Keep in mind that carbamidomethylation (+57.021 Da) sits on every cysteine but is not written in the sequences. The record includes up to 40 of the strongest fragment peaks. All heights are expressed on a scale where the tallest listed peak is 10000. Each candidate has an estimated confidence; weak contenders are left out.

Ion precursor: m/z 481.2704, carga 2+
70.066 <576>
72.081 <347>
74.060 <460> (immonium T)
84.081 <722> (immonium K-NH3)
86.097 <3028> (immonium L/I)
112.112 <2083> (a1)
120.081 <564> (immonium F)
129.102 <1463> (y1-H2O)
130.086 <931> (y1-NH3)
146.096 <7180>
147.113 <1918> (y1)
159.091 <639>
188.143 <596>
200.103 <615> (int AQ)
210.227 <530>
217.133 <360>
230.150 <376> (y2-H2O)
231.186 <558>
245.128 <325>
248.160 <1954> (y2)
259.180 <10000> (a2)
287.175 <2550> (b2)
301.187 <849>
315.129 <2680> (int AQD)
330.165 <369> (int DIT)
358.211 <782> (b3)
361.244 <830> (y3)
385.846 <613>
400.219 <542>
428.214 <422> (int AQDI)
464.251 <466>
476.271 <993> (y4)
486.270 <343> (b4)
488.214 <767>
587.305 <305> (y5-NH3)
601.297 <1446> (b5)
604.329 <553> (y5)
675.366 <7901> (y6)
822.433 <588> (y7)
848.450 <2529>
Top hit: [Delta:H(2)C(2)]-IFAQDITK, 85% or another sequence or form, 15%
Calculated mass: 960.5280 Da; Error: -1.9 ppm; Share of listed intensity explained: 72%; Bonds covered: 7 of 7; Protein: ABC efflux transporter, FtsX-domain permease protein (NCAV_1625, A0A2K5AT08); Precursor neutral mass: 960.526 Da; Stretches of unproven order: none

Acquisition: In terms of species, the sample is from Candidatus Nitrosocaldus cavascurensis. Sample details: material: cell membrane fraction; medium: freshwater medium with 1 mM ammonium chloride and 1 mM pyruvate; setting: bioreactor batch culture at 68 °C, pH 7.0; extract: n-dodecyl-beta-D-maltoside solubilized membrane proteins, blue-native PAGE gel bands. The peptides come from proteins digested with trypsin. Spectra from Q Exactive HF. The peak lists were processed by MaxQuant, which moves fragments of known charge to their 1+ m/z.